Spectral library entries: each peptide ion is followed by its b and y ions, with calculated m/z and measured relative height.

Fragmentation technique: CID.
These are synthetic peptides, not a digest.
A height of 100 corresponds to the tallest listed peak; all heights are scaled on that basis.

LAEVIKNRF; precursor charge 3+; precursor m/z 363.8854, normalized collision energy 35
- 166.086 (2) = y1
- 185.128 (6) = b2
- 339.208 (1) = y5(2+)
- 388.742 (4) = y6(2+)
- 436.230 (2) = y3
- 453.264 (54) = y7(2+)
- 488.782 (100) = y8(2+)

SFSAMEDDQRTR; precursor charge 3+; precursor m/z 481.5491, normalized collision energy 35
- 235.108 (12) = b2
- 280.667 (5) = y4(2+)
- 322.140 (1) = b3
- 338.180 (1) = y5(2+)
- 460.215 (4) = y7(2+)
- 525.735 (6) = y8(2+)
- 561.254 (6) = y9(2+)
- 604.770 (100) = y10(2+)

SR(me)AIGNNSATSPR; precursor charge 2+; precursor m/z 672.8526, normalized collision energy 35
- 258.156 (9) = b2
- 272.172 (15) = y2
- 307.174 (3) = b6(2+)
- 329.193 (4) = b3
- 359.204 (12) = y3
- 407.712 (5) = b8(2+)
- 442.277 (5) = b4
- 443.230 (10) = b9(2+)
- 460.251 (11) = y4
- 493.754 (1) = b10(2+)
- 499.299 (6) = b5
- 508.760 (6) = y10(2+)
- 531.289 (19) = y5
- 537.270 (3) = b11(2+)
- 544.278 (8) = y11(2+)
- 585.797 (6) = b12(2+)
- 613.342 (11) = b6
- 618.321 (24) = y6
- 629.337 (9) = y12(2+)
- 727.385 (8) = b7
- 732.363 (18) = y7
- 814.417 (6) = b8
- 846.406 (12) = y8
- 885.454 (36) = b9
- 903.428 (76) = y9
- 986.501 (36) = b10
- 1016.512 (56) = y10
- 1073.533 (63) = b11
- 1087.549 (100) = y11
- 1170.586 (20) = b12

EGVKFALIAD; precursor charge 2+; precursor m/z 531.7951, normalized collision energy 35
- 187.071 (4) = b2
- 205.082 (72) = y2
- 286.140 (2) = b3
- 318.166 (22) = y3
- 373.216 (4) = b7(2+)
- 414.235 (8) = b4
- 429.758 (38) = b8(2+)
- 431.250 (15) = y4
- 465.276 (79) = b9(2+)
- 467.274 (4) = y9(2+)
- 502.287 (7) = y5
- 561.303 (2) = b5
- 632.340 (8) = b6
- 649.356 (5) = y6
- 745.424 (32) = b7
- 777.451 (9) = y7
- 858.508 (100) = b8
- 876.519 (1) = y8
- 929.545 (5) = b9

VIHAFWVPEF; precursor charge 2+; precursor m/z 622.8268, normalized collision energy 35
- 392.182 (65) = y3
- 475.766 (2) = b8(2+)
- 491.250 (8) = y4
- 540.287 (10) = b9(2+)
- 568.324 (2) = b5
- 754.404 (10) = b6
- 853.472 (100) = b7
- 950.525 (1) = b8
- 1079.567 (6) = b9

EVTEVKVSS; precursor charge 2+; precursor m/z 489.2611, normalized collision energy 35
- 193.082 (10) = y2
- 229.118 (11) = b2
- 292.150 (3) = y3
- 330.166 (9) = b3
- 375.206 (29) = y7(2+)
- 420.245 (100) = y4
- 424.740 (4) = y8(2+)
- 436.740 (3) = b8(2+)
- 459.209 (5) = b4
- 519.314 (35) = y5
- 558.277 (6) = b5
- 648.356 (13) = y6
- 686.372 (1) = b6
- 749.404 (38) = y7
- 785.440 (5) = b7
- 848.472 (4) = y8
- 872.472 (4) = b8

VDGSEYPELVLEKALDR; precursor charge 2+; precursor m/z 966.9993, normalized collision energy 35
- 403.230 (1) = y3
- 474.267 (6) = y4
- 488.199 (1) = b5
- 602.362 (9) = y5
- 641.872 (10) = y11(2+)
- 651.262 (3) = b6
- 723.404 (15) = y12(2+)
- 731.405 (8) = y6
- 787.925 (4) = y13(2+)
- 831.441 (3) = y14(2+)
- 844.489 (20) = y7
- 859.952 (62) = y15(2+)
- 877.357 (2) = b8
- 917.465 (6) = y16(2+)
- 943.557 (13) = y8
- 990.441 (2) = b9
- 1056.641 (10) = y9
- 1089.510 (4) = b10
- 1185.684 (4) = y10
- 1202.594 (2) = b11
- 1282.737 (100) = y11
- 1331.637 (2) = b12
- 1445.800 (15) = y12
- 1530.769 (2) = b14
- 1574.842 (2) = y13
- 1643.853 (2) = b15
- 1758.880 (10) = b16

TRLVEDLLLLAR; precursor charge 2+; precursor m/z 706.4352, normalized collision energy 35
- 246.156 (3) = y2
- 258.156 (8) = b2
- 359.240 (5) = y3
- 371.240 (4) = b3
- 470.309 (7) = b4
- 471.785 (3) = y8(2+)
- 472.324 (9) = y4
- 527.319 (4) = b9(2+)
- 583.861 (3) = b10(2+)
- 585.408 (9) = y5
- 599.351 (29) = b5
- 619.379 (1) = b11(2+)
- 655.911 (7) = y11(2+)
- 698.492 (100) = y6
- 714.378 (79) = b6
- 813.519 (44) = y7
- 827.462 (12) = b7
- 940.546 (27) = b8
- 942.562 (35) = y8
- 1041.630 (25) = y9
- 1053.630 (33) = b9
- 1154.714 (48) = y10
- 1166.714 (19) = b10
- 1237.751 (24) = b11

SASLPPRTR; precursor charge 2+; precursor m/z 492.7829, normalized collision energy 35
- 159.076 (8) = b2
- 175.119 (13) = y1
- 246.108 (24) = b3
- 265.164 (3) = y4(2+)
- 276.167 (7) = y2
- 313.690 (70) = y5(2+)
- 355.203 (4) = b7(2+)
- 359.193 (6) = b4
- 370.232 (16) = y6(2+)
- 405.727 (3) = b8(2+)
- 413.748 (36) = y7(2+)
- 432.268 (5) = y3
- 449.267 (17) = y8(2+)
- 456.245 (7) = b5
- 529.320 (17) = y4
- 553.298 (3) = b6
- 626.373 (100) = y5
- 709.399 (5) = b7
- 739.457 (4) = y6
- 810.447 (19) = b8
- 826.489 (4) = y7

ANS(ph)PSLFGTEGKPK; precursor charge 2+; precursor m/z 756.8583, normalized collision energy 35
- 244.166 (16) = y2
- 353.086 (11) = b3
- 372.261 (1) = y3
- 429.282 (14) = y4
- 488.777 (4) = y9(2+)
- 532.293 (2) = y10(2+)
- 537.170 (3) = b5
- 558.325 (8) = y5
- 580.819 (100) = y11(2+)
- 635.279 (2) = b12(2+)
- 650.255 (2) = b6
- 659.372 (7) = y6
- 664.318 (18) = y12(2+)
- 683.806 (3) = b13(2+)
- 716.394 (44) = y7
- 721.340 (5) = y13(2+)
- 797.323 (1) = b7
- 863.462 (41) = y8
- 955.392 (1) = b9
- 976.546 (9) = y9
- 1063.578 (3) = y10
- 1084.435 (6) = b10
- 1160.631 (58) = y11
- 1269.551 (21) = b12

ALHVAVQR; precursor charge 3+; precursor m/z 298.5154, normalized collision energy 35
- 152.092 (7) = y2(2+)
- 175.119 (16) = y1
- 185.128 (9) = b2
- 201.627 (31) = y3(2+)
- 211.132 (4) = b4(2+)
- 237.145 (7) = y4(2+)
- 246.650 (49) = b5(2+)
- 286.679 (42) = y5(2+)
- 303.178 (100) = y2
- 322.187 (13) = b3
- 355.209 (69) = y6(2+)
- 360.214 (7) = b7(2+)
- 402.246 (64) = y3
- 411.751 (100) = y7(2+)
- 421.256 (13) = b4
- 473.283 (9) = y4
- 492.293 (67) = b5